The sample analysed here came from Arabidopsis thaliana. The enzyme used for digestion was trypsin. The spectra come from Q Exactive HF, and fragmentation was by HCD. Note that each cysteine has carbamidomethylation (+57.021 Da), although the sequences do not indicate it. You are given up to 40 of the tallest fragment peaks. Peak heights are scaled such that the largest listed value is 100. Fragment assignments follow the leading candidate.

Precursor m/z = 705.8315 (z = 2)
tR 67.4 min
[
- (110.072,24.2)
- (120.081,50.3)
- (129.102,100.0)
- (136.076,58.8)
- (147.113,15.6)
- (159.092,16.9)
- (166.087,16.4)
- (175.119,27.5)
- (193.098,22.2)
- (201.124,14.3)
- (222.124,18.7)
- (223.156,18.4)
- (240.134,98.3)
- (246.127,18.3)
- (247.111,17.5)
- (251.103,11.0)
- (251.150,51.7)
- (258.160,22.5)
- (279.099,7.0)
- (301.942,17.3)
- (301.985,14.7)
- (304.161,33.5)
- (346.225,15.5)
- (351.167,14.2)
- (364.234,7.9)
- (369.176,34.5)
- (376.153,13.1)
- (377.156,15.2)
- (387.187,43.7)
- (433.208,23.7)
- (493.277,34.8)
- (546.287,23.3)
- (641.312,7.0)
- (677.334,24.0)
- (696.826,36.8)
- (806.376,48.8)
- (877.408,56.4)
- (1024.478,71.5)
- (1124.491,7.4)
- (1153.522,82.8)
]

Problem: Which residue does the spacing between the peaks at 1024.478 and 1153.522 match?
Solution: A residue mass of 129.043, that of glutamate (E), matches the observed gap of 129.044.

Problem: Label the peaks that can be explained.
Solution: y1 = 175.119; y2 = 304.161; y3 = 433.208; y4 = 546.287; y5 = 677.334; y6 = 806.376; y7 = 877.408; y8 = 1024.478; y9 = 1153.522; y10^2+ = 641.312; b3 = 387.187; b2-H2O = 240.134; b3-H2O = 369.176; p-H2O^2+ = 696.826; imm F = 120.081

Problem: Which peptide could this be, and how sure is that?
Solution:
1. EKEFAEMLEER (99%)